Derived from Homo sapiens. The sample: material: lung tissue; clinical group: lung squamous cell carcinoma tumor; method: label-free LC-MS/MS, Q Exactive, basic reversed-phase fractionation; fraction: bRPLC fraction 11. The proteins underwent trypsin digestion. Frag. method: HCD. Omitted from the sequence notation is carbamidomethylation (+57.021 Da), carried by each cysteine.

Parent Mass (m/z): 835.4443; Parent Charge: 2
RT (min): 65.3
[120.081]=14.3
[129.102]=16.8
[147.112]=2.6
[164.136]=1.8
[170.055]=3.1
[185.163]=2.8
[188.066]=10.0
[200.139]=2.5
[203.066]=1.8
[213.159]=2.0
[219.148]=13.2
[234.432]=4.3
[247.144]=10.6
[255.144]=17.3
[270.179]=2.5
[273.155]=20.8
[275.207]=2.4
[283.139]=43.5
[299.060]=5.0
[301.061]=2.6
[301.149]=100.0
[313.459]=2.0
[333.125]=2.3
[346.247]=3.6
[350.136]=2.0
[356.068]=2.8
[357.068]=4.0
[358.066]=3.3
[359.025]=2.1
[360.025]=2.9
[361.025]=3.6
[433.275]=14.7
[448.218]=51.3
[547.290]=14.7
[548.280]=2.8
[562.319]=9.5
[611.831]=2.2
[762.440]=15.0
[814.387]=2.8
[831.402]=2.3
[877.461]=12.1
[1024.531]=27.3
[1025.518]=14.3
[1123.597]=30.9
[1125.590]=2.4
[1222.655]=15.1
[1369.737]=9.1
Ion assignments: {"Imm-F": 120.081, "y1-H2O": 129.102, "y1": 147.112, "b2-H2O": 170.055, "b2": 188.066, "internal-AK": 200.139, "internal-DS": 203.066, "internal-FV-CO": 219.148, "internal-FV": 247.144, "a3": 273.155, "y2": 275.207, "b3-H2O": 283.139, "b3": 301.149, "y3": 346.247, "internal-FDS": 350.136, "y4": 433.275, "b4": 448.218, "b5": 547.290, "y5": 562.319, "y11^2": 611.831, "y7": 762.440, "y8": 877.461, "y9": 1024.531, "y10": 1123.597, "y11": 1222.655, "y12": 1369.737}
Potential peptides:
  [Carbamyl]-GSIFVVFDSIESAKK | high, 99%
Elemental formula: C76H120N18O24; Species: Homo sapiens; Residues whose order the peaks leave open: G1-S2, S9-I10